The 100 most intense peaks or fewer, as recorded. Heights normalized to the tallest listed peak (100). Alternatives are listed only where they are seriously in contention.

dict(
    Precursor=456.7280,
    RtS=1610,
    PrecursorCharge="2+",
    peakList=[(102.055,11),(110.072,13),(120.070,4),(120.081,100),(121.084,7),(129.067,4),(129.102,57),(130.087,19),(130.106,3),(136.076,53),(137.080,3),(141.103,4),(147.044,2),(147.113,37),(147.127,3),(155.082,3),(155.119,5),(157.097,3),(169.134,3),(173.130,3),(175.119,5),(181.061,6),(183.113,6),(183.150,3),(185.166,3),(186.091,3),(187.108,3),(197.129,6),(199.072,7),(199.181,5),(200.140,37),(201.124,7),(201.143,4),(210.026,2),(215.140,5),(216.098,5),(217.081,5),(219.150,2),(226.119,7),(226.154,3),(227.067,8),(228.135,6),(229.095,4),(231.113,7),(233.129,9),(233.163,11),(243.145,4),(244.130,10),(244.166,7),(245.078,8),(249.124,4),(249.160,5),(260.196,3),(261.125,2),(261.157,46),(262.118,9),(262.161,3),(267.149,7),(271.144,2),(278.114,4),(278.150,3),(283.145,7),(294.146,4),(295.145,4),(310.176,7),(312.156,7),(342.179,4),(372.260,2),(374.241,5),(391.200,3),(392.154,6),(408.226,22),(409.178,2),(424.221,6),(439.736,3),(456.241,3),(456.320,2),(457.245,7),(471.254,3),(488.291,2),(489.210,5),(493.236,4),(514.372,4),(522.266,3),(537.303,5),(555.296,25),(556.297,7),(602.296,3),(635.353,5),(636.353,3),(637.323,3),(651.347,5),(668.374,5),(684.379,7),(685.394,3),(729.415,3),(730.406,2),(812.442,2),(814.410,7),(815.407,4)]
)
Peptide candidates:
* EDIFFNK (0.95)
Mods: none
Formula: C43H61N9O13
Calculated monoisotopic mass: 911.4389 Da
Intensity explained: 47%
Bonds covered: 5 of 6
Measured neutral mass: 911.441 Da
Labelled peaks:
a1 102.055
Imm-F 120.081
Imm-F M+1 121.084
y1-H2O 129.102
y1-NH3 130.087
y1-H2O M+1 130.106
y1 147.113
a2 217.081
b2-H2O 227.067
y2-H2O 243.145
y2-NH3 244.130
b2 245.078
y2 261.157
y2 M+1 262.161
y4++ 278.150
y3-NH3 391.200
y3 408.226
y4 555.296
y4 M+1 556.297
y5-NH3 651.347
y5 668.374

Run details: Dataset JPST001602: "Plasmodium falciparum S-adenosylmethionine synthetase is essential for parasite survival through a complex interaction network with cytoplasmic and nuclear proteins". Recorded for this sample: organism: Plasmodium falciparum; strain: NF54; extract: streptavidin pull-down of biotinylated proteins; method: nanoLC-MS/MS Orbitrap Exploris 480 DDA positive mode. Peptides were produced with trypsin as the protease. Fragmentation: HCD.